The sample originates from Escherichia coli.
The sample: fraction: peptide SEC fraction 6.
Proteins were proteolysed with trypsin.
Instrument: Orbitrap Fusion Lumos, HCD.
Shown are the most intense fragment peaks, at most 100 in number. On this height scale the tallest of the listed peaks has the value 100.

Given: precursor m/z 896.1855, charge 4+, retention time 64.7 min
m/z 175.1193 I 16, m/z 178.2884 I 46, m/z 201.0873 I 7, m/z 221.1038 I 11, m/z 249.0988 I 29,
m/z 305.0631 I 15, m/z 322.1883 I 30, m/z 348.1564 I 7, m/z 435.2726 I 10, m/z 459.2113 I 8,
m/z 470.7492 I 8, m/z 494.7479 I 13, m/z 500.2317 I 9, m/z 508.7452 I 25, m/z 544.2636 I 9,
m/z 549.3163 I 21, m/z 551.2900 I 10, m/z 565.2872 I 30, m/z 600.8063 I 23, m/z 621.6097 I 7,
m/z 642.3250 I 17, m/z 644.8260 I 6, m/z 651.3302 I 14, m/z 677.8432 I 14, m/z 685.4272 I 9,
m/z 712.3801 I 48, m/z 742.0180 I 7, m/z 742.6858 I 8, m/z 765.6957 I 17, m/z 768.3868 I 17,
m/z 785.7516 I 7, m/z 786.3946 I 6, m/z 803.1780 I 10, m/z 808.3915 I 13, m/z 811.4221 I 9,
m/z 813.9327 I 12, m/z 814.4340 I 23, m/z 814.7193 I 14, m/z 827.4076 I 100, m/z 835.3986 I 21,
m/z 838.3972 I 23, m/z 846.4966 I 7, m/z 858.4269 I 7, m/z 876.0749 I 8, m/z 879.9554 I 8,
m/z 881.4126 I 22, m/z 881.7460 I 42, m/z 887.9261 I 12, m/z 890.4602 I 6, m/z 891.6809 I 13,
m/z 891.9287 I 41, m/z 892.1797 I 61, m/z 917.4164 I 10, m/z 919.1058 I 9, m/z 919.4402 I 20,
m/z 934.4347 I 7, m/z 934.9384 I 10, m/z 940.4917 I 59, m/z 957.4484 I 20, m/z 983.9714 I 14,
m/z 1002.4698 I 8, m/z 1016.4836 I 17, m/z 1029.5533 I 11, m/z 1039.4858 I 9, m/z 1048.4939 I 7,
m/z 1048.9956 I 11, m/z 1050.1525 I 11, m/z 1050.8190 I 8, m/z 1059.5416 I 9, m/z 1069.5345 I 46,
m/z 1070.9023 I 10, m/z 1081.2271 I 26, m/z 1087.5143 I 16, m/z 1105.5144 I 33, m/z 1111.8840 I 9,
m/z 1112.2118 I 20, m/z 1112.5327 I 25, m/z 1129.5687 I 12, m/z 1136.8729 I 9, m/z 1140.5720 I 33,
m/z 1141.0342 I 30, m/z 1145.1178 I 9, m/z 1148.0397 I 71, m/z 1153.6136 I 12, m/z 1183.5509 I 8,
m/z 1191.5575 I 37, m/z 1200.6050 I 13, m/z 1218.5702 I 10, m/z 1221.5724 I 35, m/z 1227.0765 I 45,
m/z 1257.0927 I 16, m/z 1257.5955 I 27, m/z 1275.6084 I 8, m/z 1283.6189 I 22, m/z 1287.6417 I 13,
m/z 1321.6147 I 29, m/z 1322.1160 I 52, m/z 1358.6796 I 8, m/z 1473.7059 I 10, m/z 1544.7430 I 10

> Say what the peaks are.
mz,ion
175.12,y1
322.19,y2
435.27,y3
549.32,y4
712.38,y5
827.41,y6
940.49,y7
470.75,y7 2+
1069.53,y8
1140.57,y9
1287.64,y10
1358.68,y11
1473.71,y12
1544.74,y13
934.43,y16 2+
983.97,y17 2+
1048.49,y18 2+
1105.51,y19 2+
1141.03,y20 2+
1191.56,y21 2+
1227.08,y22 2+
1283.62,y23 2+
1111.88,y30 3+
249.10,b2
917.42,b8
459.21,b8 2+
1016.48,b9
508.75,b9 2+
1129.57,b10
565.29,b10 2+
1200.61,b11
600.81,b11 2+
651.33,b12 2+
808.39,b15 2+
742.02,b21 3+
1148.04,b22 2+
765.70,b22 3+
1221.57,b23 2+
814.72,b23 3+
1257.09,b24 2+
838.40,b24 3+
1321.61,b25 2+
881.41,b25 3+
919.11,b26 3+
957.45,b27 3+
1087.51,b30 3+
1039.49,y18-H2O 2+
1218.57,y22-NH3 2+
500.23,b9-NH3 2+
642.33,b12-H2O 2+
677.84,b13-H2O 2+
221.10,a2
891.68,parent-H2O 4+
891.93,parent-NH3 4+
201.09,internal-AE
348.16,internal-FAE
881.75,b25 3+ isotope
892.18,parent-NH3 4+ isotope
919.44,b26 3+ isotope
934.94,y16 2+ isotope
1049.00,y18 2+ isotope
1112.21,y30 3+ isotope
1257.60,b24 2+ isotope
1322.12,b25 2+ isotope

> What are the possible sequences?
(-17.03)-QHPDKAQEVLATANEVADHADAFAELDYNIFR
Reliability: very high
Other candidates: none found

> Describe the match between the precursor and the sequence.
The error is +7.5 ppm, given a calculated m/z of 896.1787.

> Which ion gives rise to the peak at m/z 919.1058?
The m/z 919.1058 peak is b26 3+, meaning the first 26 residues (QHPDKAQEVLATANEVADHADAFAEL), charge 3+.

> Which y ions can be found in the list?
y1, y2, y3, y4, y5, y6, y7, y8, y9, y10, y11, y12, y13, y16, y17, y18, y19, y20, y21, y22, y23 and y30.